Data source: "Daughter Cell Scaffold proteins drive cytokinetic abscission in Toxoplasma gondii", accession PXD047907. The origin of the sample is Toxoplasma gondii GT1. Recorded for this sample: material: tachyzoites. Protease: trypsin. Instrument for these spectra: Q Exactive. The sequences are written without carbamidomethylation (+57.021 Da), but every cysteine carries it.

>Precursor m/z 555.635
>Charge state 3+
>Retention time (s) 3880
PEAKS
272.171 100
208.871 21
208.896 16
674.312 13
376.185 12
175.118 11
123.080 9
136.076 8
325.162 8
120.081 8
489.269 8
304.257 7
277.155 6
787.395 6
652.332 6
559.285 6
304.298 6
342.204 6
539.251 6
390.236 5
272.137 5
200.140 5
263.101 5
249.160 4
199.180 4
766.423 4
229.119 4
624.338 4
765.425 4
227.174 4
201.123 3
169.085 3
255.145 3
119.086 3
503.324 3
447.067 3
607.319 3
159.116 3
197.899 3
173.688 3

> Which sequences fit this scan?
1. FDLIYLLLDTADPR [near certain]

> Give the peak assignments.
F immonium = 120.081; Y immonium = 136.076; y1 = 175.118; LI-CO internal = 199.180; DL-CO internal = 201.123; LI internal = 227.174; DL internal = 229.119; IY-CO internal = 249.160; y2-NH3 = 255.145; b2 = 263.101; y2 = 272.171; IY internal = 277.155; DLI internal = 342.204; b3 = 376.185; LIY internal = 390.236; b4 = 489.269; LIYL internal = 503.324; y5 = 559.285; a5 = 624.338; b5 = 652.332; y6 = 674.312; b6 = 765.425; y7 = 787.395

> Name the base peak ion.
The ion y2 gives the peak at m/z 272.171; it corresponds to the last 2 residues (PR), charge 1+.

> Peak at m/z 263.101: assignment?
Ion: b2. m/z: 263.101. Corresponds to the first 2 residues (FD), charge 1+.

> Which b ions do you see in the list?
b2, b3, b4, b5 and b6.